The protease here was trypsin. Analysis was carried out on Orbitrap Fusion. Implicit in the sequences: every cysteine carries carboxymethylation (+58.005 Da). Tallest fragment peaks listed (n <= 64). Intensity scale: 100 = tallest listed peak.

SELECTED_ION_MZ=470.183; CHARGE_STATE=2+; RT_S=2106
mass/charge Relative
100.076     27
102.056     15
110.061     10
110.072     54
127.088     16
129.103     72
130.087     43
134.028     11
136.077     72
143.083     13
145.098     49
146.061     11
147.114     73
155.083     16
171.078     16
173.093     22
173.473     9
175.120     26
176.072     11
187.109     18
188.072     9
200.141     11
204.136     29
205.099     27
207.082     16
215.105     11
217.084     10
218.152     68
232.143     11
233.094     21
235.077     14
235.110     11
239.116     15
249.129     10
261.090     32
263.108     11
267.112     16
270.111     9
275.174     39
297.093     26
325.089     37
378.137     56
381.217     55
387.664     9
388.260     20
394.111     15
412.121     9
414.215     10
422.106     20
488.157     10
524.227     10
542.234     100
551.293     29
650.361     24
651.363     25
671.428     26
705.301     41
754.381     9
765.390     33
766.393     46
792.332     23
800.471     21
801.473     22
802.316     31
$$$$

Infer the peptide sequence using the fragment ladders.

The precursor is at m/z 470.183, its charge is 2+, and its neutral mass is 938.351 Da.

y series (read from the C-terminus; start 19.018, water plus a proton):
y1 147.114: +128.096 = K
y2 218.152: +71.038 = A
y3 381.217: +163.065 = Y
y4 542.234: +161.017 = C(+58.01)
y5 705.301: +163.067 = Y
y6 792.332: +87.031 = S
From the final y ion to the whole peptide (MH+): 147.03 = M(+15.99)

The peptide M(ox)SYCYAK is the match, with a theoretical mass of 938.351 Da.

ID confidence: 0.99
Explained peaks: 147.114 (y1) | 218.152 (y2) | 381.217 (y3) | 542.234 (y4) | 705.301 (y5) | 792.332 (y6) | 235.077 (b2) | 129.103 (y1-H2O) | 130.087 (y1-NH3) | 200.141 (y2-H2O) | 524.227 (y4-H2O) | 263.108 (y4-NH3²⁺) | 387.664 (y6-H2O²⁺) | 171.078 (b2-CH4SO) | 207.082 (a2) | 394.111 (int(SYC-H2O)) | 412.121 (int(SYC)) | 488.157 (int(YCY)) | 136.077 (Imm-Y)